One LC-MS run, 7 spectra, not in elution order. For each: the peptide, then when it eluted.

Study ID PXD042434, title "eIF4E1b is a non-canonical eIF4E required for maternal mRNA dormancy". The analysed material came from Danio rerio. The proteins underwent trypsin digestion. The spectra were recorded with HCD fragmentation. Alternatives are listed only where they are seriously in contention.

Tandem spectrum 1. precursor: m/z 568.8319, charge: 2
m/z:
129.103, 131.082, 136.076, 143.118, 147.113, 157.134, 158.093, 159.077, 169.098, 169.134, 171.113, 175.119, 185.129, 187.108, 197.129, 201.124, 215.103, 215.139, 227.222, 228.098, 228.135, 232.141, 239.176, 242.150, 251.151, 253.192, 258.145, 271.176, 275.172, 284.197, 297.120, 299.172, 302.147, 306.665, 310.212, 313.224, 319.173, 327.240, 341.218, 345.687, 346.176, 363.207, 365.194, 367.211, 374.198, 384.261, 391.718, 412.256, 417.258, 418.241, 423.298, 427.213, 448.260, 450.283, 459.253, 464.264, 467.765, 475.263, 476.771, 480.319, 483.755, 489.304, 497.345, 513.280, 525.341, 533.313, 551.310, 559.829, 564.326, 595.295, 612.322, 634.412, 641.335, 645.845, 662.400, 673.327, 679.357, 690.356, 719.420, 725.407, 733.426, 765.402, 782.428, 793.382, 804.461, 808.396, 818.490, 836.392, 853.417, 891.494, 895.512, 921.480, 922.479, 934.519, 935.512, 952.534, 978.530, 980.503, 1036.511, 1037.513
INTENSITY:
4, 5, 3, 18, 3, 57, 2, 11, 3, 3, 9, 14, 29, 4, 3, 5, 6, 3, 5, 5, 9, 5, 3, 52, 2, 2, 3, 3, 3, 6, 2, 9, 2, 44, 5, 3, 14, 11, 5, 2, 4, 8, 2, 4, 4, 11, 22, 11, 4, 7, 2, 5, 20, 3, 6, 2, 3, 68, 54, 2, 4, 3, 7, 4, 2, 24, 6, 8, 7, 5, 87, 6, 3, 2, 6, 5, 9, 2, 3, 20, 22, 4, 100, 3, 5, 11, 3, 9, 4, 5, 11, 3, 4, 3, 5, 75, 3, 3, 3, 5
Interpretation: ALGLGLHGVSGR
Chance of being right: 99%
Labelled peaks:
* 143.12 = internal-LG-CO
* 157.13 = a2
* 158.09 = y1-NH3
* 169.10 = internal-VS-H2O
* 171.11 = internal-LG
* 175.12 = y1
* 185.13 = b2
* 187.11 = internal-VS
* 228.14 = internal-GLG
* 232.14 = y2
* 242.15 = b3
* 251.15 = internal-LH
* 284.20 = internal-LGL
* 302.15 = y3-NH3
* 306.67 = y6++
* 319.17 = y3
* 341.22 = internal-LGLG
* 363.21 = y7++
* 365.19 = internal-GLHG
* 384.26 = a5
* 391.72 = y8++
* 412.26 = b5
* 418.24 = y4
* 448.26 = y9++
* 467.77 = y10-H2O++
* 475.26 = y5
* 476.77 = y10++
* 497.35 = a6
* 525.34 = b6
* 533.31 = y11++
* 559.83 = precursor-H2O++
* 595.30 = y6-NH3
* 612.32 = y6
* 662.40 = b7
* 719.42 = b8
* 725.41 = y7
* 765.40 = y8-NH3
* 782.43 = y8
* 818.49 = b9
* 895.51 = y9
* 934.52 = y10-H2O
* 935.51 = y10-NH3
* 952.53 = y10
Eluted at 47.2 min

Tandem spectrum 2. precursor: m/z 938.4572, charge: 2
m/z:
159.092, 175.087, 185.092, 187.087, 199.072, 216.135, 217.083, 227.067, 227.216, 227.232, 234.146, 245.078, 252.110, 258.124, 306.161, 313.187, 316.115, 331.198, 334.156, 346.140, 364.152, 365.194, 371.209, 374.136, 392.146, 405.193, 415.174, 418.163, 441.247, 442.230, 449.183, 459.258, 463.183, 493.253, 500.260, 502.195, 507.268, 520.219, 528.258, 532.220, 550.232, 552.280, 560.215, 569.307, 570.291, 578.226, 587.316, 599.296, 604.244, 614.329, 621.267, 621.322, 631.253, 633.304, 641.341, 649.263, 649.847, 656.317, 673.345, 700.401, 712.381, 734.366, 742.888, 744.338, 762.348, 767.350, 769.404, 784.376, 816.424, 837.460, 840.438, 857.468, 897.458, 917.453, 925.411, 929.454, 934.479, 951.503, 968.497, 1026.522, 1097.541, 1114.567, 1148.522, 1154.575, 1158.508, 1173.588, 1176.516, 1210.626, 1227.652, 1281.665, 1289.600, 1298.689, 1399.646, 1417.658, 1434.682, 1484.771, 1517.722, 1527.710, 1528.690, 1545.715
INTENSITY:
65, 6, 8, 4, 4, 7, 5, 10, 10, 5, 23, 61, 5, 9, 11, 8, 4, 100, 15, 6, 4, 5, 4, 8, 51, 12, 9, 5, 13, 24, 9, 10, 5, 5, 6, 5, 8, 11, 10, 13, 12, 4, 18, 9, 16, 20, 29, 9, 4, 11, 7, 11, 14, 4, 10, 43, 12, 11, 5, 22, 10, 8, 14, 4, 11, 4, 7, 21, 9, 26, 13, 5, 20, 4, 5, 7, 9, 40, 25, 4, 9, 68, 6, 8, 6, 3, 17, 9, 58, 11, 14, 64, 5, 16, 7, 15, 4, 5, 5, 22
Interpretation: EDFWALYNHIQQPSK
Chance of being right: 99%
Labelled peaks:
* 159.09 = Imm-W
* 185.09 = internal-PS
* 216.14 = y2-H2O
* 217.08 = a2
* 227.07 = b2-H2O
* 234.15 = y2
* 245.08 = b2
* 252.11 = internal-NH
* 258.12 = internal-WA
* 306.16 = internal-FW-CO
* 313.19 = y3-H2O
* 331.20 = y3
* 334.16 = internal-FW
* 364.15 = a3
* 365.19 = internal-NHI
* 371.21 = internal-WAL
* 374.14 = b3-H2O
* 392.15 = b3
* 405.19 = internal-FWA
* 415.17 = internal-YNH
* 441.25 = y4-H2O
* 442.23 = y4-NH3
* 449.18 = internal-DFW
* 459.26 = y4
* 493.25 = internal-NHIQ
* 507.27 = internal-HIQQ
* 520.22 = internal-DFWA
* 528.26 = internal-LYNH
* 550.23 = a4
* 560.22 = b4-H2O
* 569.31 = y5-H2O
* 570.29 = y5-NH3
* 578.23 = b4
* 587.32 = y5
* 614.33 = y10++
* 621.27 = a5
* 631.25 = b5-H2O
* 641.34 = y11-NH3++
* 649.26 = b5
* 649.85 = y11++
* 700.40 = y6
* 742.89 = y12++
* 744.34 = b6-H2O
* 762.35 = b6
* 816.42 = y13++
* 837.46 = y7
* 925.41 = b7
* 929.45 = precursor-H2O++
* 934.48 = y8-NH3
* 951.50 = y8
* 1097.54 = y9-NH3
* 1114.57 = y9
* 1148.52 = a9
* 1158.51 = b9-H2O
* 1176.52 = b9
* 1210.63 = y10-NH3
* 1227.65 = y10
* 1281.67 = y11-NH3
* 1289.60 = b10
* 1298.69 = y11
* 1399.65 = b11-H2O
* 1417.66 = b11
* 1484.77 = y12
* 1517.72 = a12
* 1527.71 = b12-H2O
* 1528.69 = b12-NH3
* 1545.72 = b12
Eluted at 116.4 min

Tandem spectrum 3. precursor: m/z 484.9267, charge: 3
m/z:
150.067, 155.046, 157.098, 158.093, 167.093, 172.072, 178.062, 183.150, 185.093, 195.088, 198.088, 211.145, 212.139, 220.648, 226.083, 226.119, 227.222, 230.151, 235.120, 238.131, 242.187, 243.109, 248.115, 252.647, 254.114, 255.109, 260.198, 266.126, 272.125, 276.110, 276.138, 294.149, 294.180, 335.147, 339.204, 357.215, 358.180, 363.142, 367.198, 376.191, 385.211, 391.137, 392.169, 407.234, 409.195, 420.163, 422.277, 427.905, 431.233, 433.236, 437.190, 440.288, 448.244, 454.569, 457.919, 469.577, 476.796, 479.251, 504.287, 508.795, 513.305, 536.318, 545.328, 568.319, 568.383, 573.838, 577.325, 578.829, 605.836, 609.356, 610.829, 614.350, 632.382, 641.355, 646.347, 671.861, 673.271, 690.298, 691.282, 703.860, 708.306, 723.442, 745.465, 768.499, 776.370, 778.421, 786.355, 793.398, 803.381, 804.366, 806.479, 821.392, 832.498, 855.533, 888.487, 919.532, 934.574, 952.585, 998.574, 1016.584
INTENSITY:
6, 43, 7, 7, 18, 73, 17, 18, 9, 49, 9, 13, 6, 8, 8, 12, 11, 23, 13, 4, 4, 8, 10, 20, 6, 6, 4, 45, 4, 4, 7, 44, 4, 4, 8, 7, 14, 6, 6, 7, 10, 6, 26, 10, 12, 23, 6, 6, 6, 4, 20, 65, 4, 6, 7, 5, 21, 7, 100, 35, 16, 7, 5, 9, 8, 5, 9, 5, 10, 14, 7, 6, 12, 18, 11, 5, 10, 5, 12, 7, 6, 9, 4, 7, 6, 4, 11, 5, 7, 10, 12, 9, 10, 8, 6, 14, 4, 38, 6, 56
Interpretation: GNAGHPSSLKPIM[+15.9949]K
Chance of being right: 99%
Labelled peaks:
* 155.05 = b2-NH3
* 157.10 = internal-PS-CO
* 167.09 = internal-GH-CO
* 172.07 = b2
* 183.15 = internal-PI-CO
* 185.09 = internal-PS
* 195.09 = internal-GH
* 211.15 = internal-PI
* 220.65 = y4-CH4SO++
* 226.08 = b3-NH3
* 230.15 = y2-CH4SO
* 235.12 = internal-HP
* 242.19 = internal-LK
* 243.11 = b3
* 252.65 = y4++
* 254.11 = internal-PSS-H2O
* 266.13 = internal-AGH
* 272.13 = internal-PSS
* 276.14 = y2-H2O
* 294.15 = y2
* 358.18 = internal-PIM[+15.9949]
* 385.21 = internal-PSSL
* 407.23 = y3
* 409.20 = a5
* 420.16 = b5-NH3
* 427.91 = y12+++
* 437.19 = b5
* 440.29 = y4-CH4SO
* 476.80 = y9-CH4SO++
* 479.25 = precursor-NH3+++
* 504.29 = y4
* 508.80 = y9++
* 513.31 = internal-PSSLK
* 545.33 = y10-CH4SO++
* 568.32 = y10-H2O++
* 568.38 = y5-CH4SO
* 573.84 = y11-CH4SO++
* 577.33 = y10++
* 605.84 = y11++
* 609.36 = y12-CH4SO++
* 632.38 = y5
* 641.36 = y12++
* 690.30 = b8-H2O
* 691.28 = b8-NH3
* 708.31 = b8
* 745.47 = y6
* 768.50 = y7-CH4SO
* 793.40 = a9
* 803.38 = b9-H2O
* 804.37 = b9-NH3
* 821.39 = b9
* 832.50 = y7
* 855.53 = y8-CH4SO
* 919.53 = y8
* 952.59 = y9-CH4SO
* 998.57 = y9-H2O
* 1016.58 = y9
Eluted at 24.9 min

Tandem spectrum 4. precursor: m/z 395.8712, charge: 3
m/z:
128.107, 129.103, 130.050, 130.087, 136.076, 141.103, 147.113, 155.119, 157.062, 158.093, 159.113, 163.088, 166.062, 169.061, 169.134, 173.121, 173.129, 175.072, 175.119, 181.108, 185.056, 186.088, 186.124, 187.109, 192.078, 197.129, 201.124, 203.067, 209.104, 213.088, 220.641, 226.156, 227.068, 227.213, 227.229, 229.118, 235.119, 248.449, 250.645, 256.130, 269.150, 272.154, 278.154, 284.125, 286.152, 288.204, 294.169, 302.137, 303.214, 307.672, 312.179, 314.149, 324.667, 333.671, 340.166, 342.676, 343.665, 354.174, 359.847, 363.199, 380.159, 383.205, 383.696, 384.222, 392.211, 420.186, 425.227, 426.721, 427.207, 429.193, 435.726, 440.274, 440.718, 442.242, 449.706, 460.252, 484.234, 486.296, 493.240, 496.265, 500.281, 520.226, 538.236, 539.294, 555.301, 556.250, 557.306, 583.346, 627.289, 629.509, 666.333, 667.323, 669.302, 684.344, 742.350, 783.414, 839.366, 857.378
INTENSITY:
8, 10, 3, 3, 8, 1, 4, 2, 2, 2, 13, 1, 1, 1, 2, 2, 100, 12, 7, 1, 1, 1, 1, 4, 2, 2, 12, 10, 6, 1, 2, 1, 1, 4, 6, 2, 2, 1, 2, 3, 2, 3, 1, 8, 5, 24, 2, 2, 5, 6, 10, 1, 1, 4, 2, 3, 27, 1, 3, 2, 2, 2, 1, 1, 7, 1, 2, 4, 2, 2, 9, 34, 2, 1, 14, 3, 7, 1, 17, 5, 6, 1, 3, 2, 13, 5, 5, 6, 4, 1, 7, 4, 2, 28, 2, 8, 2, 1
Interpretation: SIDSVEDHRK
Chance of being right: 90%
Labelled peaks:
* 129.10 = y1-H2O
* 130.09 = y1-NH3
* 147.11 = y1
* 159.11 = internal-SV-CO
* 173.13 = a2
* 175.07 = internal-DS-CO
* 185.06 = internal-DS-H2O
* 187.11 = internal-SV
* 201.12 = b2
* 203.07 = internal-DS
* 220.64 = y3++
* 229.12 = internal-ID
* 269.15 = y4-H2O++
* 278.15 = y4++
* 284.13 = internal-DSV-H2O
* 294.17 = internal-HR
* 302.14 = internal-DSV
* 303.21 = y2
* 333.67 = y5-H2O++
* 342.68 = y5++
* 383.21 = y6-H2O++
* 383.70 = y6-NH3++
* 392.21 = y6++
* 426.72 = y7-H2O++
* 435.73 = y7++
* 440.27 = y3
* 493.24 = y8++
* 538.24 = internal-EDHR
* 555.30 = y4
* 666.33 = y5-H2O
* 667.32 = y5-NH3
* 684.34 = y5
* 783.41 = y6
Eluted at 13.0 min

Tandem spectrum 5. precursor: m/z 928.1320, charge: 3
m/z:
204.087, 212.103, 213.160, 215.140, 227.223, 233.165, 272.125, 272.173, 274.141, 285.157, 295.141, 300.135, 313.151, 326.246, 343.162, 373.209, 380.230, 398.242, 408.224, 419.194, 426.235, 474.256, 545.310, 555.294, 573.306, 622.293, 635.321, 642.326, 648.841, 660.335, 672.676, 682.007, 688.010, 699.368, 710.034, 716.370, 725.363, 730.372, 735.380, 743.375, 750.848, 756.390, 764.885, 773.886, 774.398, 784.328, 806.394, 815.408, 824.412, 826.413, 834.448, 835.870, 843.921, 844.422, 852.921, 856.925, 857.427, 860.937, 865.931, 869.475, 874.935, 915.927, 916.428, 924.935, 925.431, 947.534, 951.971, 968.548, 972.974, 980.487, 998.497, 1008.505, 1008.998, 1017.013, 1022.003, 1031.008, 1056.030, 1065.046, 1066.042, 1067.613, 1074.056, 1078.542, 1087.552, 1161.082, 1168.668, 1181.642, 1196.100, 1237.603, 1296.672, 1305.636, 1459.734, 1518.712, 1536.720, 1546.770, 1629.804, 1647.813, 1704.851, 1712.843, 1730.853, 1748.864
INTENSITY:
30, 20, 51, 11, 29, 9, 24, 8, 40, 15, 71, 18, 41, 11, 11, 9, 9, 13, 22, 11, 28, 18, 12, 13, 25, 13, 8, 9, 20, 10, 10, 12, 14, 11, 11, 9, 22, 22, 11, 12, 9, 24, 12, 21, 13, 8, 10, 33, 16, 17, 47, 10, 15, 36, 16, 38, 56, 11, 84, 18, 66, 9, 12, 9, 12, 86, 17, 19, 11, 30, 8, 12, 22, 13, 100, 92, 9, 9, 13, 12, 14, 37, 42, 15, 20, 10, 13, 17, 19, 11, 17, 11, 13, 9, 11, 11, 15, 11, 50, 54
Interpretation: VILNDAAHLPHDYSTTPGGTLFSTTPG
Chance of being right: 99%
Labelled peaks:
* 212.10 = internal-PGG
* 213.16 = b2
* 215.14 = internal-TL
* 274.14 = y3
* 313.15 = internal-TPGG
* 326.25 = b3
* 343.16 = internal-LND
* 426.24 = internal-PGGTL
* 573.31 = internal-PGGTLF
* 648.84 = b12++
* 730.37 = b13++
* 764.89 = b14-H2O++
* 773.89 = b14++
* 815.41 = b15-H2O++
* 824.41 = b15++
* 834.45 = b8
* 865.93 = b16-H2O++
* 874.94 = b16++
* 947.53 = b9
* 951.97 = b18++
* 980.49 = b19++
* 1022.00 = b20-H2O++
* 1031.01 = b20++
* 1078.54 = b21-H2O++
* 1087.55 = b21++
* 1161.08 = b22++
* 1181.64 = b11
* 1296.67 = b12
* 1459.73 = b13
* 1546.77 = b14
* 1629.80 = b15-H2O
* 1647.81 = b15
* 1730.85 = b16-H2O
* 1748.86 = b16
Eluted at 87.9 min

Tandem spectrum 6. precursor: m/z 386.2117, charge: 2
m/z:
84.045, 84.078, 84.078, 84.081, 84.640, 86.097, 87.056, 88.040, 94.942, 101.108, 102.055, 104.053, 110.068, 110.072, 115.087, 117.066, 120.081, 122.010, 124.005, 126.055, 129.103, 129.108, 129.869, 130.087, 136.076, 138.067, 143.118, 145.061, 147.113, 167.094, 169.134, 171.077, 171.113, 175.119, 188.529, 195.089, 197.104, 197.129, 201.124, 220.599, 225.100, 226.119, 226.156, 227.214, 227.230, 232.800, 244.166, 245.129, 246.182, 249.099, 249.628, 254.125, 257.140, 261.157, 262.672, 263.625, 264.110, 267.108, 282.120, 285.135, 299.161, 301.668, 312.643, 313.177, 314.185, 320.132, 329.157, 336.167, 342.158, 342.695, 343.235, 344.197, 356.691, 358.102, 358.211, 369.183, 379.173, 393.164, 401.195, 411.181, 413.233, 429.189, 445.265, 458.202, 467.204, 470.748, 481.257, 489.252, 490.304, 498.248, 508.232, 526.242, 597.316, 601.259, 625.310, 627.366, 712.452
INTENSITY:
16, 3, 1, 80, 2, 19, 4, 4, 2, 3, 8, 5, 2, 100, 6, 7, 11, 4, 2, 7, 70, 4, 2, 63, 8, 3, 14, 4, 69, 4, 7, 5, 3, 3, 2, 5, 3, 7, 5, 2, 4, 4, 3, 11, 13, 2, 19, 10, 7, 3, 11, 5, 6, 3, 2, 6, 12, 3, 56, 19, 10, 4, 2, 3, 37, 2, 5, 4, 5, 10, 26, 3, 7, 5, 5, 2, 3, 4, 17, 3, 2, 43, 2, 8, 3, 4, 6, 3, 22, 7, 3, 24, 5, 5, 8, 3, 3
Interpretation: SGHFPVK
Chance of being right: 99%
Labelled peaks:
* 84.08 = Imm-K-NH3
* 101.11 = Imm-K
* 110.07 = Imm-H
* 117.07 = a2
* 120.08 = Imm-F
* 129.10 = y1-H2O
* 130.09 = y1-NH3
* 145.06 = b2
* 147.11 = y1
* 167.09 = internal-GH-CO
* 169.13 = internal-PV-CO
* 195.09 = internal-GH
* 197.13 = internal-PV
* 245.13 = internal-FP
* 246.18 = y2
* 254.13 = a3
* 257.14 = internal-HF-CO
* 263.63 = b5++
* 264.11 = b3-H2O
* 282.12 = b3
* 285.14 = internal-HF
* 314.19 = y5++
* 342.16 = internal-GHF
* 342.70 = y6++
* 343.24 = y3
* 344.20 = internal-FPV
* 401.20 = a4
* 411.18 = b4-H2O
* 429.19 = b4
* 481.26 = internal-HFPV
* 490.30 = y4
* 498.25 = a5
* 508.23 = b5-H2O
* 526.24 = b5
* 597.32 = a6
* 625.31 = b6
* 627.37 = y5
Eluted at 14.6 min

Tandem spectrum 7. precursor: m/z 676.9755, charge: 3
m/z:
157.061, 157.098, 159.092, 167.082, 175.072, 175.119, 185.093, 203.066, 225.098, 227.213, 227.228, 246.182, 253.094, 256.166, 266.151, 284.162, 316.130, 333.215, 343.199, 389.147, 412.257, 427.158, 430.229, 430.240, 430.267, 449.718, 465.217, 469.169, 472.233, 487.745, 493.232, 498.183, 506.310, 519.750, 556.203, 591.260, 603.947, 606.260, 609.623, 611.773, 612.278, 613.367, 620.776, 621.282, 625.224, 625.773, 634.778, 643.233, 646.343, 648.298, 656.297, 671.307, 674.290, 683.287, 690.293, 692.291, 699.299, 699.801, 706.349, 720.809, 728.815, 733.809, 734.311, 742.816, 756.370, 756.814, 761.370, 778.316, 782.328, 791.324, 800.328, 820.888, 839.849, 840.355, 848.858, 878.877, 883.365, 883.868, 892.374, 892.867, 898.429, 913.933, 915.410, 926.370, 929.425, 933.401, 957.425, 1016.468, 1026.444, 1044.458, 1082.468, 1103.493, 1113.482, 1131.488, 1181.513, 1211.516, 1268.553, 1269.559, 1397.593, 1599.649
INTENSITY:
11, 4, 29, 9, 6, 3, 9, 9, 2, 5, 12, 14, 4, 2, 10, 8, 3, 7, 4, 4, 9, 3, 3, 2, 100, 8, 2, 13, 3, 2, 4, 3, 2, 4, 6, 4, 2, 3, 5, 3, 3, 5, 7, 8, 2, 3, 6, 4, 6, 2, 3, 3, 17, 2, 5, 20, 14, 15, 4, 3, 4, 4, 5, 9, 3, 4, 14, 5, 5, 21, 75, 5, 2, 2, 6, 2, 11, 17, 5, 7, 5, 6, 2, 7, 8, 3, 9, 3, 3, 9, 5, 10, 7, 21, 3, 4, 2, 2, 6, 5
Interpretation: SDWERPWSSHDTDPSVK
Chance of being right: 99%
Labelled peaks:
* 157.10 = internal-PS-CO
* 159.09 = Imm-W
* 167.08 = internal-PS-H2O
* 175.07 = a2
* 185.09 = internal-PS
* 203.07 = b2
* 225.10 = internal-SH
* 246.18 = y2
* 253.09 = internal-HD
* 266.15 = internal-PSV-H2O
* 284.16 = internal-PSV
* 316.13 = internal-WE
* 333.22 = y3
* 389.15 = b3
* 412.26 = y4-H2O
* 427.16 = internal-SSHD
* 430.27 = y4
* 449.72 = y8++
* 469.17 = internal-HDTD
* 472.23 = internal-WER
* 493.23 = y9++
* 609.62 = y15+++
* 621.28 = y11-NH3++
* 625.77 = b10-H2O++
* 634.78 = b10++
* 646.34 = y6
* 674.29 = b5
* 683.29 = b11-H2O++
* 692.29 = b11++
* 733.81 = b12-H2O++
* 734.31 = b12-H2O++ 13C
* 742.82 = b12++
* 756.37 = y13++
* 761.37 = y7
* 791.32 = b13-H2O++
* 800.33 = b13++
* 820.89 = y14++
* 839.85 = b14-H2O++
* 840.36 = b14-H2O++ 13C
* 848.86 = b14++
* 883.37 = b15-H2O++
* 883.87 = b15-H2O++ 13C
* 892.37 = b15++
* 898.43 = y8
* 913.93 = y15++
* 929.43 = a7
* 933.40 = b16-NH3++
* 957.43 = b7
* 1016.47 = a8
* 1026.44 = b8-H2O
* 1044.46 = b8
* 1103.49 = a9
* 1113.48 = b9-H2O
* 1131.49 = b9
* 1268.55 = b10
* 1269.56 = b10 13C
* 1599.65 = b13
Eluted at 54.0 min